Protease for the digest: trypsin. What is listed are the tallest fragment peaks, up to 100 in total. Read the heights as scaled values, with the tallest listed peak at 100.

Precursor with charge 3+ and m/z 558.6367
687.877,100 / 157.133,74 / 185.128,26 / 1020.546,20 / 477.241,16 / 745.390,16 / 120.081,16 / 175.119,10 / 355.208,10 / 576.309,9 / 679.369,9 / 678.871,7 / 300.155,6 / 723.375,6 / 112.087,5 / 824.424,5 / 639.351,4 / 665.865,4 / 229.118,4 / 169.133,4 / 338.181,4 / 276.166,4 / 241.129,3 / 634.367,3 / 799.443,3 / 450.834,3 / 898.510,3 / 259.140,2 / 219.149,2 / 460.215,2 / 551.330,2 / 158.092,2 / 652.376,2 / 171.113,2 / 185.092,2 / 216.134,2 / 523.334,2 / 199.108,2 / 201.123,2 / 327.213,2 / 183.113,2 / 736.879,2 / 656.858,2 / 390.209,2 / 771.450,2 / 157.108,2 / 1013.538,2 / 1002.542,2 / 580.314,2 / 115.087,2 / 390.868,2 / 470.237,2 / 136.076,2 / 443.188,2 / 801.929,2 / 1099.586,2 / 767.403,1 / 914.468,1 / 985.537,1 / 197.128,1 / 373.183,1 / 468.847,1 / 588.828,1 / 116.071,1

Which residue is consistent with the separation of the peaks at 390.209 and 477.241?
Gap 87.032: serine (S), residue mass 87.032.

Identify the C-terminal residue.
R, that is, arginine.

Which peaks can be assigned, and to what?
y1 +R at 175.119; y2 +T at 276.166; y3 +N at 390.209; y4 +S at 477.241; y5 +V at 576.309; y6 +F at 723.375; y7 +T at 824.424; y9 +PV at 1020.546; y10++ +R at 588.828; y11++ +T at 639.351; y12++ +P at 687.877; y13++ +D at 745.390; y14++ +L at 801.929; b2 +AL at 185.128; b3 +D at 300.155; y1-H2O at 157.108; y1-NH3 at 158.092; y2-NH3 at 259.140; y3-NH3 at 373.183; y4-NH3 at 460.215; y9-H2O at 1002.542; y10-NH3++ at 580.314; y12-H2O++ at 678.871; y12-NH3++ at 679.369; y13-NH3++ at 736.879; a2 at 157.133; internal-PV-CO at 169.133; internal-PT-CO at 171.113; internal-VT-H2O at 183.113; internal-PV at 197.128; internal-PT at 199.108; internal-VT at 201.123; internal-LD at 229.118; internal-PTR at 355.208; internal-DPTR at 470.237; internal-PTRPV at 551.330; internal-PTRPVT at 652.376; imm. R-NH3 at 112.087; imm. F at 120.081

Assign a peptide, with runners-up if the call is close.
ALDPTRPVTFVSNTR, almost certain, 99%